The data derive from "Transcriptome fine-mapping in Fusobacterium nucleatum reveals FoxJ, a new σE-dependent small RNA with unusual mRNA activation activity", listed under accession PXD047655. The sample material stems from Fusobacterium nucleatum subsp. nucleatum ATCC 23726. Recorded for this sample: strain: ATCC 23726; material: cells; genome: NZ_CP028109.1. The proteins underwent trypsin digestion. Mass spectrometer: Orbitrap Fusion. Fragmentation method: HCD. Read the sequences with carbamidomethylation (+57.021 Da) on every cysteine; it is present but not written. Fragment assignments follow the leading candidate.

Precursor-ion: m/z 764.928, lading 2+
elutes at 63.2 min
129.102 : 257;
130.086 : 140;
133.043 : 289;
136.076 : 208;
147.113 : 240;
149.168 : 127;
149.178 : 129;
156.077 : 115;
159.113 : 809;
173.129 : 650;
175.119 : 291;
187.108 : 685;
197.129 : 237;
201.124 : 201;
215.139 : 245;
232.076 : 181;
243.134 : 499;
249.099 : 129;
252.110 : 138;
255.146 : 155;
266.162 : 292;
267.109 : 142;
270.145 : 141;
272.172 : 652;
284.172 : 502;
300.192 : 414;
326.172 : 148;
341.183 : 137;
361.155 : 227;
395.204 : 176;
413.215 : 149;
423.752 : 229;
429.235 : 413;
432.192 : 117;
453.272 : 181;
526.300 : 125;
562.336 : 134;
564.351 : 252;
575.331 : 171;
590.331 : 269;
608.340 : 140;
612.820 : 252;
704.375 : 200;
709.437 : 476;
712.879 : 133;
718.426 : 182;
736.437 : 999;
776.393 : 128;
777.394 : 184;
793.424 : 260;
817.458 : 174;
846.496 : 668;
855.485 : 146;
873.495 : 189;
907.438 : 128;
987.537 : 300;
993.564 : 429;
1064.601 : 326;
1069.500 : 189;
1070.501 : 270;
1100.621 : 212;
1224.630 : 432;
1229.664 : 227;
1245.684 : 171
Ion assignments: 147.11 (y(1) +K), 284.17 (y(2) +H), 413.22 (y(3) +E), 526.30 (y(4) +I), 736.44 (y(6) +PL), 873.50 (y(7) +H), 987.54 (y(8) +N), 1100.62 (y(9) +I), 1229.66 (y(10) +E), 187.11 (b(2) +SV), 300.19 (b(3) +I), 429.24 (b(4) +E), 793.42 (b(7) +INH), 1245.68 (b(11)), 129.10 (y(1)-H2O), 130.09 (y(1)-NH3), 266.16 (y(2)-H2O), 395.20 (y(3)-H2O), 718.43 (y(6)-H2O), 855.49 (y(7)-H2O), 776.39 (b(7)-NH3), 159.11 (a(2)), 453.27 (PLIE internal), 590.33 (PLIEH internal)
Candidates, best first:
  SVIEINHPLIEHK	very high
Formula: C69H113N19O20; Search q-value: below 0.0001; Protein: Uracil phosphoribosyltransferase (upp, Q8RG35); Position in protein: 2-14